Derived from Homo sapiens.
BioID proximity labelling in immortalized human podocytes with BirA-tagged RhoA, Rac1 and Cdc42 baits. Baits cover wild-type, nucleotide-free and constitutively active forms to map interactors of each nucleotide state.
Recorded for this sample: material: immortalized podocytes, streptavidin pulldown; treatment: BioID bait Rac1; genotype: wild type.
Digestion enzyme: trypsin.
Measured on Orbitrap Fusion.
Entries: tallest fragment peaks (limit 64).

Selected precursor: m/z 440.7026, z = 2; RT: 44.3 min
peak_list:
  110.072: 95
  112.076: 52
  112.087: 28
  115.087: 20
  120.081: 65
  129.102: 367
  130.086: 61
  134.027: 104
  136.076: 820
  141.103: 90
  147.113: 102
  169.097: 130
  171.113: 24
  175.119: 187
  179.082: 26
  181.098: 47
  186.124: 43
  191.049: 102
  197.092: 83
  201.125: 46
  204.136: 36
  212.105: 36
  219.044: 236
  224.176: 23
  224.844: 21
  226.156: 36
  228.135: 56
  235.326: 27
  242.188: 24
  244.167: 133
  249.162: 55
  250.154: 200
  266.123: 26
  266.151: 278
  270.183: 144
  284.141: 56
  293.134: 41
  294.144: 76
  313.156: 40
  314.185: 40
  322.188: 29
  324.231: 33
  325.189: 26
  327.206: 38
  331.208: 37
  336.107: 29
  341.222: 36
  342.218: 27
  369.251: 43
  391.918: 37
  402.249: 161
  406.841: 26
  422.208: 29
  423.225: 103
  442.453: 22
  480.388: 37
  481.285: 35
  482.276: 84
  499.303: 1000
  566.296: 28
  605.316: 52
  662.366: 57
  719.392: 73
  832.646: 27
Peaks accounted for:
* 175.12 = y1 +R
* 331.21 = y2 +K(+27.99)
* 402.25 = y3 +A
* 499.30 = y4 +P
* 250.15 = y4^2
* 662.37 = y5 +Y
* 719.39 = y6 +G
* 219.04 = b2 +C(+58.01)G
* 314.19 = y2-NH3
* 482.28 = y4-NH3
* 134.03 = a1
* 191.05 = a2
* 141.10 = int(PA-CO)
* 169.10 = int(PA)
* 228.14 = int(AK(+27.99))
* 325.19 = int(PAK(+27.99))
* 112.09 = imm. R-NH3
* 136.08 = imm. Y
Best match: C(+58.01)GYPAK(+27.99)R
Chance of being right: 90%
Precursor error: -0.3 ppm
Share of listed intensity explained: 56%
Bonds covered: 6 of 6
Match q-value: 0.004
Organism: Homo sapiens
Residues the ladder does not order: none